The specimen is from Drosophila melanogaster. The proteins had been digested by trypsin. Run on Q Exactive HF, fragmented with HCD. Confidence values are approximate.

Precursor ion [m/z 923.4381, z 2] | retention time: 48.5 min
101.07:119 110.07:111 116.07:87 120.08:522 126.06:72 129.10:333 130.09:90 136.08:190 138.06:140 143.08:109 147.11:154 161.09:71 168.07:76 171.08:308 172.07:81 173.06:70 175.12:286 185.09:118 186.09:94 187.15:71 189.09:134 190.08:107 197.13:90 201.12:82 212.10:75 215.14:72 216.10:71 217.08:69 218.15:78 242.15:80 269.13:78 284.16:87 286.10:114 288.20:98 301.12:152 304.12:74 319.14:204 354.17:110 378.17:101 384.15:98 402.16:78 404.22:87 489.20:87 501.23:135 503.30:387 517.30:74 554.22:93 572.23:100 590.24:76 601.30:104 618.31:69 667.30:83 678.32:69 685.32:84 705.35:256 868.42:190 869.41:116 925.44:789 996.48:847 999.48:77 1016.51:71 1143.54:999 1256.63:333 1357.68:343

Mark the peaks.
y1 (175.12), y2 (288.20), y4 (503.30), y6 (705.35), y7 (868.42), y8 (925.44), y9 (996.48), y10 (1143.54), y11 (1256.63), y12 (1357.68), b2 (189.09), b3 (304.12), b5 (489.20), b6 (590.24), y5-NH3 (601.30), b2-H2O (171.08), b3-H2O (286.10), b6-H2O (572.23), b7-H2O (685.32), a2 (161.09), int. DG (173.06), int. GQ (186.09), int. TL-CO (187.15), int. TL-H2O (197.13), int. TL (215.14), int. NT (216.10), int. TD (217.08), int. DGQ (301.12), int. TDGQ (402.16), imm. Q (101.07), imm. F (120.08), imm. Y (136.08)

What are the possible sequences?
#1 STDGQTLFAGYSDNTIR (99%)

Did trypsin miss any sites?
No missed cleavages.